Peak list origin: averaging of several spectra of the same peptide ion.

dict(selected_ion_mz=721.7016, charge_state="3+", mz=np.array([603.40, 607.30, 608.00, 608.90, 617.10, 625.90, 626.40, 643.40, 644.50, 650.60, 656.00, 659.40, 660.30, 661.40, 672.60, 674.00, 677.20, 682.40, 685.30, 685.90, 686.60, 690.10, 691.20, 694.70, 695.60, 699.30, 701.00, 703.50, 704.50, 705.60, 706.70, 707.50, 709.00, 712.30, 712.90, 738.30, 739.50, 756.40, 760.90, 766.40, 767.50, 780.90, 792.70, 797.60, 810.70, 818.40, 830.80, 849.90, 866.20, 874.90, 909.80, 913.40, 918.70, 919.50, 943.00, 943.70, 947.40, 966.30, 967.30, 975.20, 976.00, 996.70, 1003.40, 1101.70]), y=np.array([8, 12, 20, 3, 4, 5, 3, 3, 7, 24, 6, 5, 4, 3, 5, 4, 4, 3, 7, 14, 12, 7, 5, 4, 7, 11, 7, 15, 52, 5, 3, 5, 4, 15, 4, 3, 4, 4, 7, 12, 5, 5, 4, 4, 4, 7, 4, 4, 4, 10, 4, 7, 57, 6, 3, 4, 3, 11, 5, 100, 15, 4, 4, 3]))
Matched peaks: {"603.40": "y7+", "643.40": "b6+", "650.60": "y18+++", "699.30": "b12++", "704.50": "y13++", "756.40": "b7+", "766.40": "y8+", "767.50": "y8+ 13C", "874.90": "y16++", "913.40": "y9+", "918.70": "y17++", "975.20": "y18++"}
Best candidate: TLLSNNLPHM[+15.9949]LFYGSPGTGK
Estimated probability: 99%
Close rivals: -
Modified residues: oxidation on M10
Formula: C97H151N25O29S
Explained intensity: 48%
Source protein: Replication factor C subunit 2 (rfc2, Q09843)
Location: 46-65
Organism: Schizosaccharomyces pombe
Stretches of unproven order: T1-L2, P8-L11, G14-K20

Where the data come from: organism=Schizosaccharomyces pombe. Fragmentation type: CID. Fragment masses are of low resolution, good to about 0.5 m/z.